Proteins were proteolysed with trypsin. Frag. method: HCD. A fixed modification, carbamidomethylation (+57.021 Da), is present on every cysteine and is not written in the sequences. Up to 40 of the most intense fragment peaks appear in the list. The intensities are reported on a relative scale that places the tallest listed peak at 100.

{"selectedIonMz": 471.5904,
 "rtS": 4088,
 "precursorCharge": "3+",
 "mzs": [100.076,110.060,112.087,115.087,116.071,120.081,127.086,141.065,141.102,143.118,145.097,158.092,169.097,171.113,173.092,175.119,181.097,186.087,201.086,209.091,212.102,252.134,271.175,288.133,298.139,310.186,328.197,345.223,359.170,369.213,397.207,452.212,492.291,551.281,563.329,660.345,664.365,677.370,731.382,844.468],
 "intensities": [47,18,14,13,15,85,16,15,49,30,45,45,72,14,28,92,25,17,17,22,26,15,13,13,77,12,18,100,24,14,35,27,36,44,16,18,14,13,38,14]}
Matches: {"ATPAEVLAN[-17.0265]AFGLR": "65%"}
Peak annotations: 112.09 -> Imm-R-17; 120.08 -> Imm-F; 141.10 -> int PA-28; 143.12 -> int GL-28; 145.10 -> a2; 158.09 -> y1-17; 169.10 -> int PA; 171.11 -> int GL; 173.09 -> b2; 175.12 -> y1; 201.09 -> int AE; 252.13 -> b3-18; 271.18 -> y2-17; 298.14 -> int PAE; 328.20 -> y3-17; 345.22 -> y3; 397.21 -> int PAEV; 452.21 -> b5-18; 492.29 -> y4; 551.28 -> b6-18; 563.33 -> y5; 660.35 -> y6; 664.37 -> b7-18; 731.38 -> y7; 844.47 -> y8